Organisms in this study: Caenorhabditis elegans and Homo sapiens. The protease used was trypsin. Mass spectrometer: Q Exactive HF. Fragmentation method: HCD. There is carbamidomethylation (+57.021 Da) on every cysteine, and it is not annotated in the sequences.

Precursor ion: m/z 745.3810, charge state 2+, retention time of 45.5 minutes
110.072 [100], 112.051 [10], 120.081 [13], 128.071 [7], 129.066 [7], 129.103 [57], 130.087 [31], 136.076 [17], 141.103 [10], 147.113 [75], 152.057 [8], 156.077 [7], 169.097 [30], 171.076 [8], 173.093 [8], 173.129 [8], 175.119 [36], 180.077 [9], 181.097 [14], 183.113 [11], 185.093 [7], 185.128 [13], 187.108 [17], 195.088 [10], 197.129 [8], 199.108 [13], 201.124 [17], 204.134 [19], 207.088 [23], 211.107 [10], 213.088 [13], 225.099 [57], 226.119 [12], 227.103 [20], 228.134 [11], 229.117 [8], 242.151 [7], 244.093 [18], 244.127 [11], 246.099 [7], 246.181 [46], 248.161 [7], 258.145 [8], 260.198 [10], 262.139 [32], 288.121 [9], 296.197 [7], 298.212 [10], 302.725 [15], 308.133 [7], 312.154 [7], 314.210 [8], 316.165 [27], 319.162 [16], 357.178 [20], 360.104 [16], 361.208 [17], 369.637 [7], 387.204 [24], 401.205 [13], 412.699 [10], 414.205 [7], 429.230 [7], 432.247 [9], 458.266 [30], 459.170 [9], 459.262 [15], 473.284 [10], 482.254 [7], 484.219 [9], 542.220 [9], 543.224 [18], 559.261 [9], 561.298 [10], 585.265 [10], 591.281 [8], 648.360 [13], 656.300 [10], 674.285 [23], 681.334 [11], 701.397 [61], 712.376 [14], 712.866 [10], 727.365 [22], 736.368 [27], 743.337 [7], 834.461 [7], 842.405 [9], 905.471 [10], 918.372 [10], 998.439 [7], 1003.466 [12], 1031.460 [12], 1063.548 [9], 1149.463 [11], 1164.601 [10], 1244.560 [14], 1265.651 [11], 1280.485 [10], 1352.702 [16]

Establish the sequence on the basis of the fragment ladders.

The precursor m/z of 745.3810 at charge 2+ translates to a neutral mass of 1488.747 Da.

Reading the y ions from the C-terminus, with water plus a proton (19.018) as the start:
y1 147.113: +128.095 = K
y2 246.181: +99.068 = V
y3 361.208: +115.027 = D
y? 648.360: +287.152 = maybe M + R; order not shown
y? 834.461: +186.101 = maybe S + V; order not shown
y? 1063.548: +229.087 = maybe D + N, or Q + T; order not shown
y? 1164.601: +101.053 = T
y? 1265.651: +101.050 = T
y? 1352.702: +87.051 = S
From the final y ion to the whole peptide (MH+): 137.05 = H

b-ion ladder, read starting at the N-terminus, from a single proton (1.007):
b2 225.099: +224.092 = maybe H + S; order not shown
b? 585.265: +360.166 = an open gap
b? 656.300: +71.035 = A
b? 743.337: +87.037 = S
b? 842.405: +99.068 = V

b 585.265 plus y 1063.548 differs from the neutral mass plus two protons by 158.05 = maybe A + S, or G + T; order not shown

Together the steps give HSTT(158.05 Da)ASV(287.152 Da)DVK, with each open stretch written as its mass.

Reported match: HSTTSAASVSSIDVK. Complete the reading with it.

- SA: calculated 158.069, observed 158.05
- SSI: calculated 287.148, observed 287.152
The peptide's calculated mass is 1488.742 Da.

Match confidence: 0.99
Peak identities:
mz,ion
110.072,H immonium
147.113,y1
129.103,y1-H2O
225.099,b2
246.181,y2
130.087,y1-NH3
736.368,precursor-H2O++
207.088,b2-H2O
361.208,y3
1352.702,y14
1244.560,b13
648.360,y6
1265.651,y13
656.300,b7
412.699,b9-H2O++
585.265,b6
1164.601,y12
842.405,b9
1063.548,y11
258.145,int. ASV
998.439,b11-H2O
743.337,b8
308.133,b3-H2O
834.461,y8